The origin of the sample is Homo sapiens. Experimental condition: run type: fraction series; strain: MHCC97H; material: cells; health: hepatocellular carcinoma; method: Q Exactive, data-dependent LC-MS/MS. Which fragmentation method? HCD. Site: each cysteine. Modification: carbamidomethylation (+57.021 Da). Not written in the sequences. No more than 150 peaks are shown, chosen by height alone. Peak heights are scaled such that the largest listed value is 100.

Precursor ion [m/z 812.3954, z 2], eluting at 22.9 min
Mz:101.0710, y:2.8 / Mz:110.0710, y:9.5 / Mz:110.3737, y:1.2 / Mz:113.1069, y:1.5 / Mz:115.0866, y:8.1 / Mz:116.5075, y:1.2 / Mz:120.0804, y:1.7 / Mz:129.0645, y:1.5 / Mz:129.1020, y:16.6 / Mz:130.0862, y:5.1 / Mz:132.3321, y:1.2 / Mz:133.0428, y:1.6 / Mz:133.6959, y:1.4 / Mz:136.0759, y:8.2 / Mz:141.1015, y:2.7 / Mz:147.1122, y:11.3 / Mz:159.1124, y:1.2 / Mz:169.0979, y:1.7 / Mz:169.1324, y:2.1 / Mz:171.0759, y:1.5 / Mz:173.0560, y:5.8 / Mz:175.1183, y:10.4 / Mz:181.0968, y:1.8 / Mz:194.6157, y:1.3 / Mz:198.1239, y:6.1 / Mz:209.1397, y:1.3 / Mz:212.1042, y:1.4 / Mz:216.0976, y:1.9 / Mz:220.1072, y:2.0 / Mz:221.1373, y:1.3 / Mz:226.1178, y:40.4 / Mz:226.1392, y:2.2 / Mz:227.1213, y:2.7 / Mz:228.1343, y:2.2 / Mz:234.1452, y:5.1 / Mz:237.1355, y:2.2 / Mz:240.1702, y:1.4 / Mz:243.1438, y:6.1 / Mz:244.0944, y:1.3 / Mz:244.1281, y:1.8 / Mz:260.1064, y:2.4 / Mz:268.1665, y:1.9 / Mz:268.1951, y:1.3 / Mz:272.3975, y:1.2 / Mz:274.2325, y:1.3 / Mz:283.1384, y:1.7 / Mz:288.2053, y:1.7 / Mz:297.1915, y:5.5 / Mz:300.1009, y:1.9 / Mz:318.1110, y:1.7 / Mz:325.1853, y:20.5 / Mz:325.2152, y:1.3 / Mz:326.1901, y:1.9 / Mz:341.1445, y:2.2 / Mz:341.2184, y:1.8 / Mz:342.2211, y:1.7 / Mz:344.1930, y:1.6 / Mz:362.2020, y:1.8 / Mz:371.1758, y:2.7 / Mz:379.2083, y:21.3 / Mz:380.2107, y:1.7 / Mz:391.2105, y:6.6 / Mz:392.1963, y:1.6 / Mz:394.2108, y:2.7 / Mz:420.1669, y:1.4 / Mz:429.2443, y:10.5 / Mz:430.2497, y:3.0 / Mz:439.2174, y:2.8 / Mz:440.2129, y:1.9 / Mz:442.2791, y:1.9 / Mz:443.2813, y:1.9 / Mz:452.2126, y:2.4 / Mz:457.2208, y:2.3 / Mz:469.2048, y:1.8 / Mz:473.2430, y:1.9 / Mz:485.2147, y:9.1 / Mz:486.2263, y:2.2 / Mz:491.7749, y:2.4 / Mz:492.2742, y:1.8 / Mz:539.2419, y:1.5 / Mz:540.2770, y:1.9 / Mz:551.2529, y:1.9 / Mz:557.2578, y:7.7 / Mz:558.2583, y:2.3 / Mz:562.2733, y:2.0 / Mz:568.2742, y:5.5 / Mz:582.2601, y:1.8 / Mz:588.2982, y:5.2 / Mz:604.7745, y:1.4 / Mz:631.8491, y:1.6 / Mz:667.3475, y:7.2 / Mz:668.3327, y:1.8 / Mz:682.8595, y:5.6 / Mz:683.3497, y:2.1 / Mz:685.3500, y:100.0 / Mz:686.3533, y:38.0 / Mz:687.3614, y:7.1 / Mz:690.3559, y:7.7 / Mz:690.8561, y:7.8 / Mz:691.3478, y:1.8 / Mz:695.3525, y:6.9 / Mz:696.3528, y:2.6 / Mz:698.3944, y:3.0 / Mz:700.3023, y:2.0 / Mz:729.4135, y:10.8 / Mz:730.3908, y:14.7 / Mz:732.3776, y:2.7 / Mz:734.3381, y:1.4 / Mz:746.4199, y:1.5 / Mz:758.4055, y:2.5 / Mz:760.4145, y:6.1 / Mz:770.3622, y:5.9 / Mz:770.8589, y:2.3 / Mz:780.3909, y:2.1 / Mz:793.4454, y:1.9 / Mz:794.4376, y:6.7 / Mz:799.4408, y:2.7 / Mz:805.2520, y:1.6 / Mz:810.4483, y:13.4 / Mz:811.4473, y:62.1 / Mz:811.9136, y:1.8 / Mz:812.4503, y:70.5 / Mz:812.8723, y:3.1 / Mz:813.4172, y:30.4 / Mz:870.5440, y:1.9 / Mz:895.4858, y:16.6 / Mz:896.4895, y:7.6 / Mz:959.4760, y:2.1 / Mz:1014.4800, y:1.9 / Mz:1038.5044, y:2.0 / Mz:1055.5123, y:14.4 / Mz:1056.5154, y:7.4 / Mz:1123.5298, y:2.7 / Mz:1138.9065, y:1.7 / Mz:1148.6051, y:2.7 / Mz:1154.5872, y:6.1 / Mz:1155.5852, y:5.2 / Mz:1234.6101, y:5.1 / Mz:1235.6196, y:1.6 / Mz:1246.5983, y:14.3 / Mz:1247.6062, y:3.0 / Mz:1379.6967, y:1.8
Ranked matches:
#1 DGAPQVCPIPPEQSK as its M+1 isotope: fairly high
Mods: only the fixed ones
Formula: C69H111N19O24S
Calculated mass: 1621.7770 Da
Intensity explained: 45%
Bond coverage: 11 of 14
Protein's organism: Homo sapiens
Order taken from the database: D1-G2, P8-I9, P11-E12
Peak annotations:
mz,ion
147.1122,y1
234.1452,y2
362.2020,y3
588.2982,y5
685.3500,y6
895.4858,y8
1055.5123,y9
1154.5872,y10
1379.6967,y12
690.3559,y12(2+)
173.0560,b2
244.0944,b3
341.1445,b4
469.2048,b5
568.2742,b6
129.1020,y1-18
130.0862,y1-17
344.1930,y3-18
473.2430,y4-18
667.3475,y6-18
668.3327,y6-17
391.2105,y7-17(2+)
1038.5044,y9-17
551.2529,b6-17
216.0976,a3
540.2770,a6
226.1178,int GAP
325.1853,int PQV
371.1758,int CPI
452.2126,int PPEQ
485.2147,int PQVC
539.2419,int PPEQS
695.3525,int PQVCPI
101.0710,Q immonium
133.0428,C(cam) immonium
227.1213,int GAP+i
326.1901,int PQV+i
686.3533,y6+i
687.3614,y6+2i
690.8561,y12(2+)+i
696.3528,int PQVCPI+i
896.4895,y8+i
1056.5154,y9+i
1155.5852,y10+i